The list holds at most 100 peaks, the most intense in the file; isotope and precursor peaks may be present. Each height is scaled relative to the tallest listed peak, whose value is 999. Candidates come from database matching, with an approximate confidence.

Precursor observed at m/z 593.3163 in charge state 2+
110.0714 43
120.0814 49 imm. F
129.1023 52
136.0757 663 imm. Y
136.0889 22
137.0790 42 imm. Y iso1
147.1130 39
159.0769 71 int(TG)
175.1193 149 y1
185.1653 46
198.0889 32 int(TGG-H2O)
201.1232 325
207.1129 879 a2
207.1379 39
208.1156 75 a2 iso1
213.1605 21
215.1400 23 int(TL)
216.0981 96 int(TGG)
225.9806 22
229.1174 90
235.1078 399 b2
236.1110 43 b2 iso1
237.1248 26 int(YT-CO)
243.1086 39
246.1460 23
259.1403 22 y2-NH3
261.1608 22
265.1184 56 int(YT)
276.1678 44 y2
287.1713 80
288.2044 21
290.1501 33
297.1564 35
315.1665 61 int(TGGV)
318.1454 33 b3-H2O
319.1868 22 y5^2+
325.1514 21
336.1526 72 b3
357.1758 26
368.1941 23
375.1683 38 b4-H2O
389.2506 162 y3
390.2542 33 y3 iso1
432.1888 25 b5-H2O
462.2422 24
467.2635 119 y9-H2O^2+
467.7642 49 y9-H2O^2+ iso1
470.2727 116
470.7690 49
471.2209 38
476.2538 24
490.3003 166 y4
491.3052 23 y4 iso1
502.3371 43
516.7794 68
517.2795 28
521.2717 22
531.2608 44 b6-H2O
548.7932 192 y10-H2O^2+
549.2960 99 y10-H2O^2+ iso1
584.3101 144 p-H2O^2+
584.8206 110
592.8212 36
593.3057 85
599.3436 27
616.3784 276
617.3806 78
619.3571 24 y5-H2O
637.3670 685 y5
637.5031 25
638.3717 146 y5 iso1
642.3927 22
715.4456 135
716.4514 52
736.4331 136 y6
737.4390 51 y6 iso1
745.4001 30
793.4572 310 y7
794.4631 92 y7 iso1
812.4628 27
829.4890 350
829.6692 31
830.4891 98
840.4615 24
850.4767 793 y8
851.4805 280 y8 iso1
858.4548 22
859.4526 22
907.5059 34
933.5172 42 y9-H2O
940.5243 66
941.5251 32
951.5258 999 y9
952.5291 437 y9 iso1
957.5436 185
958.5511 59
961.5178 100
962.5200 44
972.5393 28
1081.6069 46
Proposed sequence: AYTGGVFTLTR
Confidence: 0.99
Mods: none; Elemental formula: C54H84N14O16; Calculated mass: 1184.6190 Da; Precursor mass error: -0.8 ppm; Share of listed intensity explained: 70%; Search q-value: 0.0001; Neutral mass: 1184.618 Da; Order taken from the database: A1-Y2
Another precursor seems to contribute: DLQNVNITLR, charge 2, m/z 593.33; its peaks: 229.12 is b2; 288.20 is y2; 357.18 is b3; 471.22 is b4; 502.34 is y4; 616.38 is y5; 715.45 is y6; 829.49 is y7; 957.54 is y8

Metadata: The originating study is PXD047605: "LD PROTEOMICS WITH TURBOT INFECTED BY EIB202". The sample analysed here came from Scophthalmus maximus. The proteins were cleaved with trypsin. Instrument = Q Exactive HF; fragmentation = HCD.